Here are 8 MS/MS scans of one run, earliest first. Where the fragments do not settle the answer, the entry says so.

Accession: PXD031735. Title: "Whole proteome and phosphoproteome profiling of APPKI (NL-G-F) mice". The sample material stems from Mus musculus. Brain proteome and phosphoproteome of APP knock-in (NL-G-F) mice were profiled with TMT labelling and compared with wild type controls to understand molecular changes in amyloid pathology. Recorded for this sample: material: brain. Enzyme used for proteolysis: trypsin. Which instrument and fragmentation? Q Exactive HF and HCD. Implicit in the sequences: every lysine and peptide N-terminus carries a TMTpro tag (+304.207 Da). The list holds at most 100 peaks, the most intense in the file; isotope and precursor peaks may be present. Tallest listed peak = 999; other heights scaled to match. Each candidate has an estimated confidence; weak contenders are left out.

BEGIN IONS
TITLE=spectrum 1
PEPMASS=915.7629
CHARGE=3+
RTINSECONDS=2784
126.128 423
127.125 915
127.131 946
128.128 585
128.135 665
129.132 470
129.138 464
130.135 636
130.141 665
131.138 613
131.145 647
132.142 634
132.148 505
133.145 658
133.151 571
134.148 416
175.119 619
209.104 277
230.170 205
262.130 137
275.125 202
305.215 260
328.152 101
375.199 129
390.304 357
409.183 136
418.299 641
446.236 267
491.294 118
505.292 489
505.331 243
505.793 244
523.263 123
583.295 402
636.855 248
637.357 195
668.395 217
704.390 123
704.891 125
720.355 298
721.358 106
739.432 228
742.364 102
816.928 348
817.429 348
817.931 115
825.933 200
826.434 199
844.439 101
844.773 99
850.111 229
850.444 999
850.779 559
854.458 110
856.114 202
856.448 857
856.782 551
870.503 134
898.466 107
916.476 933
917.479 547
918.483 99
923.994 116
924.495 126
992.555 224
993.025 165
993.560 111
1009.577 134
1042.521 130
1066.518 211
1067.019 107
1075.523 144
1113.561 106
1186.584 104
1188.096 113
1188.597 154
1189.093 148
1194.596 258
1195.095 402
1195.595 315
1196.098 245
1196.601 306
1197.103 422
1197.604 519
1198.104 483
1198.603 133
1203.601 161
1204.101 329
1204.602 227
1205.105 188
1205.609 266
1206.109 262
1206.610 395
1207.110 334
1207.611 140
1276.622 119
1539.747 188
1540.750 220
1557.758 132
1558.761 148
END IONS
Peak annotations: y1 +R 175.119, y3 +AE 375.199, y4 +A 446.236, y5 +H 583.295, y6 +H 720.355, b1 +L 418.299, b2 +S 505.331, b3 +Y 668.395, b4 +A 739.432, b7 +GGR 1009.577, b7^2+ 505.292, y8-H2O 898.466, y10-H3PO4 1042.521, y11-H3PO4 1113.561, y12-H3PO4 1276.622, b7-NH3 992.555, b10-H3PO4^2+ 636.855, a1 390.304, HAAE internal 409.183, whole tag 305.215, reporter 126.128, reporter 127.125, reporter 127.131, reporter 128.128, reporter 128.135, reporter 129.132, reporter 129.138, reporter 130.135, reporter 130.141, reporter 131.138, reporter 131.145, reporter 132.142, reporter 132.148, reporter 133.145, reporter 133.151, reporter 134.148, b7^2+ isotope 505.793, b10-H3PO4^2+ isotope 637.357, y6 isotope 721.358, b7-NH3 isotope 993.560
Plausible peptides:
#1 LSYAGGRPPS(ph)YAGS(ph)PVHHAAER picked at isotope +1, very strong

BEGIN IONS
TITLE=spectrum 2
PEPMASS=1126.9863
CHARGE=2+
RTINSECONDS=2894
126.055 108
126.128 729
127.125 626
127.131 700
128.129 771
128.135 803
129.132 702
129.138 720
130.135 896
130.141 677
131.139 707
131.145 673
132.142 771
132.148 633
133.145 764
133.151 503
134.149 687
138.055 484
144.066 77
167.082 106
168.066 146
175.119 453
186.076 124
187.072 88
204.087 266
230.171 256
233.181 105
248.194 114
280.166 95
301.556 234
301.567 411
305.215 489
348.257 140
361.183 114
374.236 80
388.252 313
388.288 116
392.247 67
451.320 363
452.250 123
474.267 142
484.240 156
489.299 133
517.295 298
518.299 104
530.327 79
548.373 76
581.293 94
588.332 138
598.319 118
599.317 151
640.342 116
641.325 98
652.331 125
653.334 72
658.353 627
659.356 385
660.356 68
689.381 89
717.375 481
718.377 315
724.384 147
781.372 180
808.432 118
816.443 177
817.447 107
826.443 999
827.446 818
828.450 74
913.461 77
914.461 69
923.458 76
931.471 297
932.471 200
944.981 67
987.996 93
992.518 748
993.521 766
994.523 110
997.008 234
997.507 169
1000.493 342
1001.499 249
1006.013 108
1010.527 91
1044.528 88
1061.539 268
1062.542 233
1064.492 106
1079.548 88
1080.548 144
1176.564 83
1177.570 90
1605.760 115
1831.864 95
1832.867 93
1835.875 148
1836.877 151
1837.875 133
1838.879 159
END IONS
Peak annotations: y1 +R 175.119, y3 +GE 361.183, y4 +L 474.267, y6 +PS 658.353, y8 +PA 826.443, b1 +M(ox) 452.250, b2 +E 581.293, b3 +A 652.331, b4 +E 781.372, y6-H2O 640.342, y6-NH3 641.325, y8-H2O 808.432, y10-H3PO4 992.518, b2-CH4SO 517.295, b3-CH4SO 588.332, b4-CH4SO 717.375, b5-CH4SO 816.443, b6-CH4SO 931.471, b7-H3PO4 1064.492, PSLGE internal 484.240, whole tag 305.215, reporter 126.128, reporter 127.125, reporter 127.131, reporter 128.129, reporter 128.135, reporter 129.132, reporter 129.138, reporter 130.135, reporter 130.141, reporter 131.139, reporter 131.145, reporter 132.142, reporter 132.148, reporter 133.145, reporter 133.151, reporter 134.149, b2-CH4SO isotope 518.299, b3 isotope 653.334, y6 isotope 659.356, y6 2nd isotope 660.356, b4-CH4SO isotope 718.377, b5-CH4SO isotope 817.447, y8 isotope 827.446, y8 2nd isotope 828.450, b6-CH4SO isotope 932.471, y10-H3PO4 isotope 993.521, y10-H3PO4 2nd isotope 994.523
Plausible peptides:
#1 M(ox)EAEVDS(ph)PS(ph)PAPSLGER picked at isotope +1, very strong

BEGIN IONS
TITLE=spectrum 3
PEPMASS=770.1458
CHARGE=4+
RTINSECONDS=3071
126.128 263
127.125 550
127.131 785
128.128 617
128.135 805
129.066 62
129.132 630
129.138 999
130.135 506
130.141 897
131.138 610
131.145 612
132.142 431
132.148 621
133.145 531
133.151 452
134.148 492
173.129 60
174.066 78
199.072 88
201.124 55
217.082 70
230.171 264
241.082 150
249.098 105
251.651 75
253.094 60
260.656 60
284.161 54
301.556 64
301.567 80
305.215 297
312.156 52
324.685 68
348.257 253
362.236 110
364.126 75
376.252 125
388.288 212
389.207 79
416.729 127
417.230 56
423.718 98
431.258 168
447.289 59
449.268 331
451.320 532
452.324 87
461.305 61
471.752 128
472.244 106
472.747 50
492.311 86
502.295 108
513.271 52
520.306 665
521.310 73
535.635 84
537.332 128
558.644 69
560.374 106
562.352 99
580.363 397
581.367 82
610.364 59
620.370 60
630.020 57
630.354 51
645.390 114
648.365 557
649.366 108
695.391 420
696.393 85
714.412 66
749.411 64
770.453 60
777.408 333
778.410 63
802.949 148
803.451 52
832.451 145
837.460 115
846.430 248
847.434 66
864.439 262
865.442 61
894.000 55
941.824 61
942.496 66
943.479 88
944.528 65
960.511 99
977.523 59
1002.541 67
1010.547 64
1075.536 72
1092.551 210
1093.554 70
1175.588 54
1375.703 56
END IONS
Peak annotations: y1 +K 451.320, y2 +E 580.363, y3 +D 695.391, y4 +H 832.451, y4^2+ 416.729, y5 +Q 960.511, y6 +N(deam) 1075.536, y8^2+ +PK 802.949, y8^3+ 535.635, b1 +G 362.236, b2 +S 449.268, b3 +A 520.306, b4 +Q 648.365, b5 +E 777.408, b6 +S 864.439, b7 +L 977.523, b8 +D 1092.551, y2-H2O 562.352, y5-H2O 942.496, y5-NH3 943.479, y5-H2O^2+ 471.752, y5-NH3^2+ 472.244, y9-H3PO4^2+ 837.460, y10-H3PO4^2+ 894.000, y11-H3PO4^2+ 944.528, b2-H2O 431.258, b3-H2O 502.295, b6-H2O 846.430, b9-H2O 1175.588, b11-H3PO4 1375.703, b14-H3PO4^2+ 1010.547, a3 492.311, a4 620.370, a5 749.411, SL-CO internal 173.129, ES-H2O internal 199.072, SL internal 201.124, ES internal 217.082, HD internal 253.094, PKN(deam) internal 645.390, whole tag 305.215, reporter 126.128, reporter 127.125, reporter 127.131, reporter 128.128, reporter 128.135, reporter 129.132, reporter 129.138, reporter 130.135, reporter 130.141, reporter 131.138, reporter 131.145, reporter 132.142, reporter 132.148, reporter 133.145, reporter 133.151, reporter 134.148, y4^2+ isotope 417.230, y1 isotope 452.324, y5-NH3^2+ isotope 472.747, b3 isotope 521.310, y2 isotope 581.367, b4 isotope 649.366, y3 isotope 696.393, b5 isotope 778.410, y8^2+ isotope 803.451, b6-H2O isotope 847.434, b6 isotope 865.442, b8 isotope 1093.554
Plausible peptides:
#1 GSAQESLDTIS(ph)PKN(deam)QHDEK, strong

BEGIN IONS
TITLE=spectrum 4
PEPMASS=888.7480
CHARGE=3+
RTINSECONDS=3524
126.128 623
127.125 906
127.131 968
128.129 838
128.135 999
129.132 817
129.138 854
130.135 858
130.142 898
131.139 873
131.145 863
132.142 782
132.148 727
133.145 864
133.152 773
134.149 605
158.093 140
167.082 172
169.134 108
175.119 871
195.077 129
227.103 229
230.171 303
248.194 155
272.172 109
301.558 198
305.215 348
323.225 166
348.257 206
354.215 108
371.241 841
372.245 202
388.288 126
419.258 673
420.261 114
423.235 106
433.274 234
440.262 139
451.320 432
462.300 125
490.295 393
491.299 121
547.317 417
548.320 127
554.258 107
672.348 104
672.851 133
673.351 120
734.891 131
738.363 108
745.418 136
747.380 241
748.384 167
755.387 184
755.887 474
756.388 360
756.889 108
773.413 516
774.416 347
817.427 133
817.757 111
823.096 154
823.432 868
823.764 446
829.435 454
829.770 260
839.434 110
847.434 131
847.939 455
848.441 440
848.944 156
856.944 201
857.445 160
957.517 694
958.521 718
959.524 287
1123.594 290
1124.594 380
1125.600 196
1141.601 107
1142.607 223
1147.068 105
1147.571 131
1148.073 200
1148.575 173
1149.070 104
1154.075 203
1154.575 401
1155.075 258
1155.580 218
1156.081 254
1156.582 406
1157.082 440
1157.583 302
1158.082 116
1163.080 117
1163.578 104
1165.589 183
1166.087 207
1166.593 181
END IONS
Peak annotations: y1 +R 175.119, y3 +PV 371.241, b1 +N 419.258, b2 +A 490.295, b3 +G 547.317, b5 +PE 773.413, b10^2+ 672.348, y1-NH3 158.093, y3-NH3 354.215, y4-H3PO4 440.262, y7-H3PO4 747.380, y9-H3PO4 957.517, a2 462.300, a5 745.418, whole tag 305.215, reporter 126.128, reporter 127.125, reporter 127.131, reporter 128.129, reporter 128.135, reporter 129.132, reporter 129.138, reporter 130.135, reporter 130.142, reporter 131.139, reporter 131.145, reporter 132.142, reporter 132.148, reporter 133.145, reporter 133.152, reporter 134.149, y3 isotope 372.245, b1 isotope 420.261, b2 isotope 491.299, b3 isotope 548.320, b10^2+ isotope 672.851, b10^2+ 2nd isotope 673.351, y7-H3PO4 isotope 748.384, b5 isotope 774.416, y9-H3PO4 isotope 958.521, y9-H3PO4 2nd isotope 959.524
Plausible peptides:
#1 NAGPEPETSRPS(ph)PLGSYS(ph)PVR picked at isotope +2, weak
#2 NAGPEPETS(ph)RPSPLGSYS(ph)PVR picked at isotope +2, very weak
#3 NAGPEPET(ph)SRPSPLGSYS(ph)PVR picked at isotope +2, very weak
The peaks do not settle the modification site.

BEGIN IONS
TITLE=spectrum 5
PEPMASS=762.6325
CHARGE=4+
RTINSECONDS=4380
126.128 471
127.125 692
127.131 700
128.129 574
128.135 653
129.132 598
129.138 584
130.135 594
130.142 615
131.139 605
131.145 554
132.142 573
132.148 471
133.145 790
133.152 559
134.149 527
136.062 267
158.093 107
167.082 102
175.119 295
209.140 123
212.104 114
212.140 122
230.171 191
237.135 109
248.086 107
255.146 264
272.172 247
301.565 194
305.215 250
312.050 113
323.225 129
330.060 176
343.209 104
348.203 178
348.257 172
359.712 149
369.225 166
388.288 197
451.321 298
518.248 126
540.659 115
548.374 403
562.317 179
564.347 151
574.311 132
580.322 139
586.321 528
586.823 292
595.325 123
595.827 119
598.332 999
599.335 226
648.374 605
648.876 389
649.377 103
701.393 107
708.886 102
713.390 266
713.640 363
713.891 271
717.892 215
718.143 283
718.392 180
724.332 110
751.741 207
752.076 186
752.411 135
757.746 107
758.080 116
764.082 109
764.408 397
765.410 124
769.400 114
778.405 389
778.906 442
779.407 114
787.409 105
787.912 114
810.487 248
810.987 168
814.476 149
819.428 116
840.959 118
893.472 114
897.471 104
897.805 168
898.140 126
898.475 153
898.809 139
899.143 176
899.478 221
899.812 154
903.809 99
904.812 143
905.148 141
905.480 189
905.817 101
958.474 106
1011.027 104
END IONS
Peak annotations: y1 +R 175.119, y2 +P 272.172, y3 +A 343.209, y6 +PGT 598.332, b3 +AAD 562.317, b4^2+ +R 359.712, y1-NH3 158.093, y2-NH3 255.146, y6-H2O 580.322, y8-H3PO4 764.408, y12-H3PO4^2+ 586.321, y16-H3PO4^2+ 778.405, b4-NH3 701.393, b5-NH3 814.476, b10-H3PO4^2+ 648.374, a1 348.257, whole tag 305.215, reporter 126.128, reporter 127.125, reporter 127.131, reporter 128.129, reporter 128.135, reporter 129.132, reporter 129.138, reporter 130.135, reporter 130.142, reporter 131.139, reporter 131.145, reporter 132.142, reporter 132.148, reporter 133.145, reporter 133.152, reporter 134.149, y12-H3PO4^2+ isotope 586.823, y6 isotope 599.335, b10-H3PO4^2+ isotope 648.876, b10-H3PO4^2+ 2nd isotope 649.377, y8-H3PO4 isotope 765.410, y16-H3PO4^2+ isotope 778.906, y16-H3PO4^2+ 2nd isotope 779.407
Plausible peptides:
#1 AADRLPNLAS(ph)PSAEGPPRPS(ph)PGTAPR picked at isotope +1, very strong

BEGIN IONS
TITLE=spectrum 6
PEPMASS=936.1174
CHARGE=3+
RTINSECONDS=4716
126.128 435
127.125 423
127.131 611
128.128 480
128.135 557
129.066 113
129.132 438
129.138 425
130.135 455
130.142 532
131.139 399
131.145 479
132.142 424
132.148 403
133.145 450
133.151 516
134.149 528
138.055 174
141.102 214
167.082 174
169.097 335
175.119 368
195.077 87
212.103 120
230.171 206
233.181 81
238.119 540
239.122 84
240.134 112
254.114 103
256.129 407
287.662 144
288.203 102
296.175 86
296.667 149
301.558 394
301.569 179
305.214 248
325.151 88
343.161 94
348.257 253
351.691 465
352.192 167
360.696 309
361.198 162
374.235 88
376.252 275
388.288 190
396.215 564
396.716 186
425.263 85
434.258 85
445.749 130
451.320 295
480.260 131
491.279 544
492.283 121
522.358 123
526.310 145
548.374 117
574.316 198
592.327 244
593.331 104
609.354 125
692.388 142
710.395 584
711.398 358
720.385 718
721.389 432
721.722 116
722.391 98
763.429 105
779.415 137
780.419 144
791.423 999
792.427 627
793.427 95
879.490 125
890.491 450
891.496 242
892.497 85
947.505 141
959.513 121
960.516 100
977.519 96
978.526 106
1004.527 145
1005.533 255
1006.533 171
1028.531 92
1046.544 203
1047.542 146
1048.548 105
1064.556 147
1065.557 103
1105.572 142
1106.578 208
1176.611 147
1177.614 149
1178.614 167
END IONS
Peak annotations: y1 +R 175.119, y2 +L 288.203, y3 +H 425.263, y4 +T 526.310, y6 +PS 710.395, b1 +A 376.252, b2 +D 491.279, b3 +T 592.327, b4 +Q 720.385, b5 +A 791.423, b6 +V 890.491, b7 +S 977.519, b8 +S 1064.556, y6-H2O 692.388, y7-H3PO4 779.415, b3-H2O 574.316, b7-H2O 959.513, b8-H2O 1046.544, a1 348.257, a5 763.429, SPA-H2O internal 238.119, SPA internal 256.129, SSPA internal 343.161, whole tag 305.214, reporter 126.128, reporter 127.125, reporter 127.131, reporter 128.128, reporter 128.135, reporter 129.132, reporter 129.138, reporter 130.135, reporter 130.142, reporter 131.139, reporter 131.145, reporter 132.142, reporter 132.148, reporter 133.145, reporter 133.151, reporter 134.149, SPA-H2O internal isotope 239.122, b2 isotope 492.283, b3 isotope 593.331, y6 isotope 711.398, b4 isotope 721.389, b4 2nd isotope 722.391, y7-H3PO4 isotope 780.419, b5 isotope 792.427, b5 2nd isotope 793.427, b6 isotope 891.496, b6 2nd isotope 892.497, b7-H2O isotope 960.516, b7 isotope 978.526, b8-H2O isotope 1047.542, b8-H2O 2nd isotope 1048.548, b8 isotope 1065.557
Plausible peptides:
#1 ADTQAVSSPASLATGS(ph)VS(ph)PSTHLR picked at isotope +2, moderate
#2 ADTQAVSSPASLAT(ph)GSVS(ph)PSTHLR picked at isotope +2, very weak
#3 ADTQAVSSPAS(ph)LATGSVS(ph)PSTHLR picked at isotope +2, very weak
The peaks do not settle the modification site.

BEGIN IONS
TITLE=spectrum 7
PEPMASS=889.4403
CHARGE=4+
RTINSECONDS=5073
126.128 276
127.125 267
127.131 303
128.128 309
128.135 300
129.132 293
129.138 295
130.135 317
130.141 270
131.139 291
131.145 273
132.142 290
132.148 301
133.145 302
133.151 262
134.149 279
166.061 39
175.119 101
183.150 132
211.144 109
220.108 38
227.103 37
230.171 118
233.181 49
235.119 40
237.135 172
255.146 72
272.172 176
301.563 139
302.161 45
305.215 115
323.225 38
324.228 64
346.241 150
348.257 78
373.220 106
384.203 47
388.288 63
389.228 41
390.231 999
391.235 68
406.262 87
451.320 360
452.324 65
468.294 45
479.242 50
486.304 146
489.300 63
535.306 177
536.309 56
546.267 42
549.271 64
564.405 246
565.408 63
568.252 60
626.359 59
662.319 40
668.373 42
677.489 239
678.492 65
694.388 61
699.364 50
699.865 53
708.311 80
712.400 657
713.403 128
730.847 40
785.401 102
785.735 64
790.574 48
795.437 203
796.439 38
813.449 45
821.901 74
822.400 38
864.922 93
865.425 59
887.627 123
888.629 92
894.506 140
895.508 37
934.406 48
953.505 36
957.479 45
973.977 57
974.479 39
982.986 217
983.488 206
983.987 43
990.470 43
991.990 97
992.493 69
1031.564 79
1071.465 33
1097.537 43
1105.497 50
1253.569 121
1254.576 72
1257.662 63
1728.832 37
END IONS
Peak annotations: y1 +K 451.320, y2 +I 564.405, y3 +I 677.489, y4 +I 790.574, y5 +P 887.627, b1 +T 406.262, b2 +E 535.306, b6 990.470, b7 +D 1105.497, whole tag 305.215, reporter 126.128, reporter 127.125, reporter 127.131, reporter 128.128, reporter 128.135, reporter 129.132, reporter 129.138, reporter 130.135, reporter 130.141, reporter 131.139, reporter 131.145, reporter 132.142, reporter 132.148, reporter 133.145, reporter 133.151, reporter 134.149, y1 isotope 452.324, b2 isotope 536.309, y2 isotope 565.408, y3 isotope 678.492, y5 isotope 888.629
Plausible peptides:
#1 TEPNEDDGS(ph)IKS(ph)QEDDHPIIIK picked at isotope +2, moderate
#2 TEPNEDDGS(ph)IKS(ph)Q(deam)EDDHPIIIK picked at isotope +1, very weak
Either deamidation, or the instrument picked a heavier isotope.

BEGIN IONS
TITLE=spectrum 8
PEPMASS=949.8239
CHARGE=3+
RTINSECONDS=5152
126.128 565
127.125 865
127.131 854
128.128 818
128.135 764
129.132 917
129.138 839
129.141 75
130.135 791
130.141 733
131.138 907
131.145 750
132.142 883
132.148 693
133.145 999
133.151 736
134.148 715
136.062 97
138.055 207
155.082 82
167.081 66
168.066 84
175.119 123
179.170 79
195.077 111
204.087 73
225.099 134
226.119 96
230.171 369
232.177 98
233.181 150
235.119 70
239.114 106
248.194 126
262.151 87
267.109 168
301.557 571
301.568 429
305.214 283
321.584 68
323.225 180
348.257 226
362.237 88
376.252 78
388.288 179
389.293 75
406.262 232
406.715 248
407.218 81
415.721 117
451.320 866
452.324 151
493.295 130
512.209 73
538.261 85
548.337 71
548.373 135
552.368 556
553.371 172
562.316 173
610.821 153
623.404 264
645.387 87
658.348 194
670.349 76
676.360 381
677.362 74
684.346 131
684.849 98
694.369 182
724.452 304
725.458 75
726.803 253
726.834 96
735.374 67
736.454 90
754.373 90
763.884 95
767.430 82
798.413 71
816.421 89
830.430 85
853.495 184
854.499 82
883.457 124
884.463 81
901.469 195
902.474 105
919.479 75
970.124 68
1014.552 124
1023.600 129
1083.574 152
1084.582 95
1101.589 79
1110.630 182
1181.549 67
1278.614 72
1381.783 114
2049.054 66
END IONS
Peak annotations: y1 +K 451.320, y2 +T 552.368, y3 +A 623.404, y4 +T 724.452, y5 +E 853.495, y7 +GL 1023.600, y8 +S 1110.630, y11 +TGL 1381.783, b1 +T 406.262, b2 +S 493.295, b3-H3PO4 562.316, b4-H3PO4 676.360, b6-H3PO4 830.430, b7-H3PO4 901.469, b8-H3PO4 1014.552, b9-H3PO4 1101.589, b9-H2O 1181.549, b11-H3PO4^2+ 684.346, PGA internal 226.119, whole tag 305.214, reporter 126.128, reporter 127.125, reporter 127.131, reporter 128.128, reporter 128.135, reporter 129.132, reporter 129.138, reporter 129.141, reporter 130.135, reporter 130.141, reporter 131.138, reporter 131.145, reporter 132.142, reporter 132.148, reporter 133.145, reporter 133.151, reporter 134.148, y1 isotope 452.324, y2 isotope 553.371, b4-H3PO4 isotope 677.362, b11-H3PO4^2+ isotope 684.849, y4 isotope 725.458, y5 isotope 854.499, b7-H3PO4 isotope 902.474
Plausible peptides:
#1 TSS(ph)NPGALSHETGLSGLETATK picked at isotope +1, strong